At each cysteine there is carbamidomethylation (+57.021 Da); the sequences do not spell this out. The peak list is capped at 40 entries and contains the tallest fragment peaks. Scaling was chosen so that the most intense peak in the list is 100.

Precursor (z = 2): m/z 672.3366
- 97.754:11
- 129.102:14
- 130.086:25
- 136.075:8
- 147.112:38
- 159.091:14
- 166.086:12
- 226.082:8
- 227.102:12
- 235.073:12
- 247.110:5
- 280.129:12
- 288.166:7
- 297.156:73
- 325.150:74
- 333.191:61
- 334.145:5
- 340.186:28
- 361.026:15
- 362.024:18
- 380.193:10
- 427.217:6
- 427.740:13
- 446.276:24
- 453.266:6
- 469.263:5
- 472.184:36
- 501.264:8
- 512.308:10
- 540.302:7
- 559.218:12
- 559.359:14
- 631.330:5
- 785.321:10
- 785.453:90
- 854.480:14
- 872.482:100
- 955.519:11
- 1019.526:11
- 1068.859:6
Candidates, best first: {"EEEIM[+15.9949]HILWK": "90%"}
Formula: C61H94N14O18S; Matched intensity: 22%; Cleavages seen: 4 of 9; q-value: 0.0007; Neutral mass: 1342.659 Da; Residues the ladder does not order: E1-H6
Ions assigned: y1-H2O = 129.102, y1-NH3 = 130.086, y1 = 147.112, W immonium = 159.091, y2 = 333.191, y3 = 446.276, y4 = 559.359

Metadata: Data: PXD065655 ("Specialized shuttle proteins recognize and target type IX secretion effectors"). Source organism: Flavobacterium johnsoniae. Conditions of this sample: strain: CJ1827 (streptomycin-resistant derivative of ATCC 17061); material: cell lysate; medium: Casitone Yeast Extract (CYE); extract: anti-GFP co-immunoprecipitation after DSSO cross-linking. Cleavage enzyme: trypsin. Instrument = Q Exactive Plus. Multiply charged fragments may be listed at their singly charged m/z, since the data were charge-deconvoluted.